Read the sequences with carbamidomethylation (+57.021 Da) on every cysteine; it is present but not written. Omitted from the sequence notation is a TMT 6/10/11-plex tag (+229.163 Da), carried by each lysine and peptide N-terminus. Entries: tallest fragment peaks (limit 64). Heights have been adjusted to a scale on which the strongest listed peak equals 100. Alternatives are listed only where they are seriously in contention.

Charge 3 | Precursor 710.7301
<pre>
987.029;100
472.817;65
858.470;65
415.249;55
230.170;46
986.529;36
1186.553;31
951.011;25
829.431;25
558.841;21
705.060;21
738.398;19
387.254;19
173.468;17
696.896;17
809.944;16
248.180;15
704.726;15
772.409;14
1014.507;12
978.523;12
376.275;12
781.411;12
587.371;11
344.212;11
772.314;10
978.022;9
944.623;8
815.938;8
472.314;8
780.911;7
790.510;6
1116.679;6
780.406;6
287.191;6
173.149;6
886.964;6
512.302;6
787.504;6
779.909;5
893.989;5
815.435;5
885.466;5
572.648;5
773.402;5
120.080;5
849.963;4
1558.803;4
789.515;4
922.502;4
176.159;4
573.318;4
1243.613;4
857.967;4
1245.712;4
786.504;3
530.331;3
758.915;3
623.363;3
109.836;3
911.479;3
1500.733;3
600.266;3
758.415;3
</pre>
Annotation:
y1	376.275
y3	587.371
y4	944.623
y4 2+	472.817
y5 2+	530.331
y6	1116.679
y6 2+	558.841
y7	1245.712
y7 2+	623.363
y8 2+	696.896
y10 2+	809.944
y11 2+	858.470
y11 3+	572.648
y12 2+	893.989
y13 2+	922.502
b1	287.191
b2	344.212
b3	415.249
b4	512.302
b6	738.398
b7	885.466
b8	1014.507
b10	1186.553
b11 2+	772.409
b12 2+	829.431
y11-NH3 2+	849.963
a3	387.254
prec-H2O 3+	704.726
prec-NH3 3+	705.060
PPEFE internal	600.266
F immonium	120.080
cleaved tag	230.170
Putative peptide: GGAPPEFEGDKNPK
Estimated probability: 99%
Modifications: only the fixed ones | Chemical formula: C87[13C]12H155N20[15N]3O28 | Explained intensity: 61% | Backbone bonds with an ion: 12 of 13 | Source protein: Succinate dehydrogenase assembly factor 4, mitochondrial (CTHT_0000850, G0RYW8) | Organism: Chaetomium thermophilum | Observed mass: 2129.168 Da

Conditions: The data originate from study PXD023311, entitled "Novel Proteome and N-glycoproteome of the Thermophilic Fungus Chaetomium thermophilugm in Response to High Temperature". The sample was prepared from Thermochaetoides thermophila. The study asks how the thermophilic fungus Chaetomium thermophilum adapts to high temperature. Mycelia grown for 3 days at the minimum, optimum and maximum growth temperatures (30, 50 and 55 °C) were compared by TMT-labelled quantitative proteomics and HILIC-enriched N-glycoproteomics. Conditions of this sample: strain: CGMCC 3.17990; material: mycelium; medium: CCM medium; time: 3 days growth; temperature: 30, 50 and 55 °C mixed in one TMT set; fraction: 12. Digestion: trypsin. Fragmentation: HCD; instrument: Q Exactive Plus.